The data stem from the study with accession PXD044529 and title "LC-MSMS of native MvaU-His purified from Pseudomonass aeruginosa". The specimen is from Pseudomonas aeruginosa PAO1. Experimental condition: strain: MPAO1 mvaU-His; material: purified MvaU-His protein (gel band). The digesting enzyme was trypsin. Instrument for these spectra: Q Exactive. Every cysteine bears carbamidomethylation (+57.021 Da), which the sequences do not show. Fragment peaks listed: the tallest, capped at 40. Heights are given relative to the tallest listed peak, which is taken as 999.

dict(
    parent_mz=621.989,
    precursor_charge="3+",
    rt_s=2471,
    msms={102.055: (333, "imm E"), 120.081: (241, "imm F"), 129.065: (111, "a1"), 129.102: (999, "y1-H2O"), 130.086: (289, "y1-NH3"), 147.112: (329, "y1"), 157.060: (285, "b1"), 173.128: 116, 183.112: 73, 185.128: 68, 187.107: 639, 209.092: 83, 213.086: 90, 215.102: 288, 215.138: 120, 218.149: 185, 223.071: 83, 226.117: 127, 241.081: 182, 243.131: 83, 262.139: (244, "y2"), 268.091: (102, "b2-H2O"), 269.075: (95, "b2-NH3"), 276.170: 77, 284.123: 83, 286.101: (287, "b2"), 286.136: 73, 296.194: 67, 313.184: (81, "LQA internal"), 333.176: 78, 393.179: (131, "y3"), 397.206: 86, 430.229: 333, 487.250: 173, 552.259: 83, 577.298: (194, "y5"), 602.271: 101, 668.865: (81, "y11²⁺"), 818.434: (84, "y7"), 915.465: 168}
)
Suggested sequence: (fo)-QELEFKDKLQALMDK
Confidence: strong, 85%
Mods: formylation on the N-terminus
Molecular formula: C82H134N20O27S
Calculated monoisotopic mass: 1862.9448 Da
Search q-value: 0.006
From protein: MvaT DNA-binding domain-containing protein (PA2667, Q9I0H1)
Location: 32-46
Species: Pseudomonas aeruginosa
Order not fixed by the main ion series: L3-E4, F5-K8, L9-Q10, A11-L12